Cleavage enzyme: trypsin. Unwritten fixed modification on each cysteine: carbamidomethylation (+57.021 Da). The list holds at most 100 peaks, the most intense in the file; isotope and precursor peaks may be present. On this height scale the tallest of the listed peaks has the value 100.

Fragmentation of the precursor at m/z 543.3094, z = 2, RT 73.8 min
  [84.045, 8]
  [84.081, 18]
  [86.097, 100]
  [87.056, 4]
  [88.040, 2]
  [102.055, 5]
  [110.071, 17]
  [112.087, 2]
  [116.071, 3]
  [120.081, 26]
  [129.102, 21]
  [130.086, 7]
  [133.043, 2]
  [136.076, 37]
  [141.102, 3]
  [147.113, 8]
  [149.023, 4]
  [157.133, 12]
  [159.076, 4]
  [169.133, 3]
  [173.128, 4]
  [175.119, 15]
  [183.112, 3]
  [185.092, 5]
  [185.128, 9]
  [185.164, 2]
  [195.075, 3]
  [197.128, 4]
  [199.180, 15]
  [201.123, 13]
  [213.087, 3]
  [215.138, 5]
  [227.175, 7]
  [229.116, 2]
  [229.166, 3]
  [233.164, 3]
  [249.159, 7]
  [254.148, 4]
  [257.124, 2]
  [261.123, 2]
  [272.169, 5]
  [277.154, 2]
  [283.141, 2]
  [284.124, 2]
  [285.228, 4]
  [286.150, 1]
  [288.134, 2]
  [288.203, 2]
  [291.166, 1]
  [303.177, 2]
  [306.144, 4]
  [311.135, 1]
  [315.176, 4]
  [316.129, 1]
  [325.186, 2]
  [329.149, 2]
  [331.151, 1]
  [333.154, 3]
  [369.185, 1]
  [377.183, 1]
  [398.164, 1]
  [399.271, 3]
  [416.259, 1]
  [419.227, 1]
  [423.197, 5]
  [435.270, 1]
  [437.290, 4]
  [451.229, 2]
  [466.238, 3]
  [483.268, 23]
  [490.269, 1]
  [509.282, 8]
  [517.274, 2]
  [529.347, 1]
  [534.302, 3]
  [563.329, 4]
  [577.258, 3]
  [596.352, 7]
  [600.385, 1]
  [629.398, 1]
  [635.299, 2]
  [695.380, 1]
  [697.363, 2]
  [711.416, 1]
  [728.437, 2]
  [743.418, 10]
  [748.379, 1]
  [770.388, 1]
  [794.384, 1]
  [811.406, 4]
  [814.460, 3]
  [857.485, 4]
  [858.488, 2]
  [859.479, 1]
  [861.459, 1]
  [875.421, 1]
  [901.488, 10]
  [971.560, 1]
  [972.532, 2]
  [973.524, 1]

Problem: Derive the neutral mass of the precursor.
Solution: 1084.604 Da, found by subtracting 1.00728 from the m/z and multiplying the difference by 2.

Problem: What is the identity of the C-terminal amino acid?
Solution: Arginine, R.

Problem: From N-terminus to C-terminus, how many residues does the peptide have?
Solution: Number of residues: 10.

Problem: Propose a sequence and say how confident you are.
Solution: LASAFIPNPR, probability 99%

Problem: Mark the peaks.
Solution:
86.097 imm L/I
120.081 imm F
483.268 y4
175.119 y1
157.133 a2
901.488 y8
743.418 y6
185.128 b2
596.352 y5
272.169 y2
306.144 int. SAF
254.148 b3-H2O
87.056 imm N
159.076 int. AS
534.302 parent-H2O^2+
466.238 y4-NH3
112.087 imm R-NH3
288.134 int. SAF-H2O
972.532 y9
325.186 b4-H2O
369.185 y3-NH3
419.227 int. SAFI
490.269 b5
377.183 int. ASAF
Likely also present: IIEQALLQR, 2+, precursor 542.33. Ions: b2 227.175, y2 303.177, y3 416.259, y4 529.347, y5 600.385, y6 728.437, y7 857.485